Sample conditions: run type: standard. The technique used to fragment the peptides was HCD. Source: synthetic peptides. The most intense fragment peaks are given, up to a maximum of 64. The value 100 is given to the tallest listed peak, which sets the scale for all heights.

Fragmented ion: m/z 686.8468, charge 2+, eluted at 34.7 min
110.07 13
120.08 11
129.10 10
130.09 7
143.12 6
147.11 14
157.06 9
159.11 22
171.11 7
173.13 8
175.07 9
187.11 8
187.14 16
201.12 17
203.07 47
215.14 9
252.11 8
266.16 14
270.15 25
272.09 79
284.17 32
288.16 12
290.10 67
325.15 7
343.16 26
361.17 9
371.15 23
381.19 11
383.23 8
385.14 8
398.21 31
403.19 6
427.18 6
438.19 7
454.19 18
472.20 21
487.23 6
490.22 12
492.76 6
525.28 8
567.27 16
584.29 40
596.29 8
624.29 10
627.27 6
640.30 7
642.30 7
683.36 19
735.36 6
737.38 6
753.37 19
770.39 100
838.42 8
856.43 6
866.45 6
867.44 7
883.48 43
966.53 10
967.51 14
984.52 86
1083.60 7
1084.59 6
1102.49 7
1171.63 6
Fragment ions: 147.11 -> y1, 284.17 -> y2, 398.21 -> y3, 584.29 -> y4, 683.36 -> y5, 770.39 -> y6, 883.48 -> y7, 984.52 -> y8, 492.76 -> y8 2+, 1083.60 -> y9, 203.07 -> b2, 290.10 -> b3, 490.22 -> b5, 129.10 -> y1-H2O, 130.09 -> y1-NH3, 266.16 -> y2-H2O, 381.19 -> y3-NH3, 567.27 -> y4-NH3, 753.37 -> y6-NH3, 866.45 -> y7-NH3, 967.51 -> y8-NH3, 272.09 -> b3-H2O, 371.15 -> b4-H2O, 472.20 -> b5-H2O, 175.07 -> a2, 159.11 -> internal-SV-CO, 173.13 -> internal-VT-CO, 187.11 -> internal-SV, 187.14 -> internal-TI-CO, 201.12 -> internal-VT, 215.14 -> internal-TI, 252.11 -> internal-NH, 270.15 -> internal-SVT-H2O, 288.16 -> internal-SVT, 403.19 -> internal-DSVT, 438.19 -> internal-WNH, 487.23 -> internal-SVWN, 110.07 -> immonium H
Sequence: SDSVTISVWNHK
Match confidence: confident, 99%
Modified residues: none | Precursor mass error: +0.6 ppm | Backbone bonds with an ion: 10 of 11